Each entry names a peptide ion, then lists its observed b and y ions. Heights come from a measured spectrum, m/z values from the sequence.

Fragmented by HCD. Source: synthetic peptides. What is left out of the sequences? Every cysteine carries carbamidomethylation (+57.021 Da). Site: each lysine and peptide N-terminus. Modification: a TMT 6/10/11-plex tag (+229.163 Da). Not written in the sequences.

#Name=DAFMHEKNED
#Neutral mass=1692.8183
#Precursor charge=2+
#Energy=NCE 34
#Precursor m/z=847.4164
(345.197; 999) b1
(416.234; 739) b2
(500.749; 80) y6(2+)
(563.303; 879) b3
(566.269; 50) y7(2+)
(639.803; 40) y8(2+)
(659.355; 460) b7(2+)
(675.321; 110) y9(2+)
(694.343; 849) b4
(716.376; 470) b8(2+)
(734.388; 759) y4
(780.898; 689) b9(2+)
(831.402; 519) b5
(863.431; 529) y5
(960.445; 430) b6
(1000.490; 579) y6
(1131.530; 300) y7
(1278.599; 230) y8
(1349.636; 270) y9
$$$$

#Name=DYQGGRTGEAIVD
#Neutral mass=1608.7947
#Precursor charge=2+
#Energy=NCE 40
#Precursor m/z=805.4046
(233.113; 230) y2
(345.197; 929) b1
(453.735; 170) b6(2+)
(508.260; 200) b2
(597.291; 999) b9(2+)
(632.810; 609) b10(2+)
(633.310; 310) y12(2+)
(636.319; 340) b3
(689.352; 370) b11(2+)
(738.886; 100) b12(2+)
(750.362; 170) b5
(974.490; 180) y10
(1102.549; 130) y11
(1193.575; 140) b9
(1265.612; 490) y12
$$$$

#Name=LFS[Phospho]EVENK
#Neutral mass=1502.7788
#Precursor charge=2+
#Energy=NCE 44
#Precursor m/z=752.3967
(343.254; 999) b1
(376.276; 819) y1
(490.319; 639) y2
(619.361; 270) y3
(718.430; 110) y4
(847.472; 80) y5
$$$$

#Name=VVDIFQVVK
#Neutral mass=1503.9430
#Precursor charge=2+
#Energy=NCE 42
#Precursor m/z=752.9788
(329.239; 509) b1
(376.276; 709) y1
(428.307; 180) b2
(475.344; 300) y2
(543.334; 999) b3
(574.413; 160) y3
(656.418; 280) b4
(702.471; 90) y4
(803.486; 190) b5
(849.540; 100) y5
(931.545; 220) b6
(962.624; 70) y6
(1030.613; 70) b7
(1077.651; 40) y7
(1129.682; 30) b8
(1176.719; 40) y8
$$$$

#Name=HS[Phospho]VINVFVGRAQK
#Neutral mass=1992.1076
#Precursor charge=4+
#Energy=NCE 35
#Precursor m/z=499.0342
(184.118; 20) b1(2+)
(267.617; 50) b2(2+)
(317.152; 50) b3(2+)
(366.240; 10) y4(2+)
(367.229; 80) b1
(373.694; 50) b4(2+)
(376.276; 190) y1
(394.751; 190) y5(2+)
(430.715; 160) b5(2+)
(444.285; 480) y6(2+)
(480.249; 30) b6(2+)
(504.334; 40) y2
(517.819; 999) y7(2+)
(534.227; 30) b2
(567.353; 450) y8(2+)
(575.371; 80) y3
(624.375; 739) y9(2+)
(633.296; 10) b3
(680.917; 70) y10(2+)
(746.380; 30) b4
(860.423; 30) b5
(1034.631; 10) y7
$$$$

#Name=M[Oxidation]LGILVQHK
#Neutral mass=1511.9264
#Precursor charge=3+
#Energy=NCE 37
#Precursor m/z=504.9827
(257.171; 470) y2(2+)
(321.200; 40) y3(2+)
(370.734; 70) y4(2+)
(376.276; 899) y1
(377.206; 90) b1
(427.276; 40) y5(2+)
(490.290; 70) b2
(512.329; 70) y7(2+)
(513.335; 999) y2
(547.311; 400) b3
(568.871; 20) y8(2+)
(641.393; 350) y3
(660.395; 749) b4
(740.462; 160) y4
(773.479; 470) b5
(853.546; 40) y5
(872.548; 120) b6
(1000.606; 30) b7
$$$$

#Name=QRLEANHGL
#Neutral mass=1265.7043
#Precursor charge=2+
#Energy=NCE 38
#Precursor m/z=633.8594
(132.102; 20) y1
(189.123; 50) y2
(326.182; 599) y3
(358.229; 100) b1
(378.732; 150) b4(2+)
(414.250; 50) b5(2+)
(440.225; 80) y4
(471.272; 759) b6(2+)
(511.262; 80) y5
(514.330; 110) b2
(539.801; 969) b7(2+)
(568.312; 919) b8(2+)
(756.457; 270) b4
(827.494; 220) b5
(909.490; 60) y8
(941.537; 999) b6
(1078.595; 30) b7
$$$$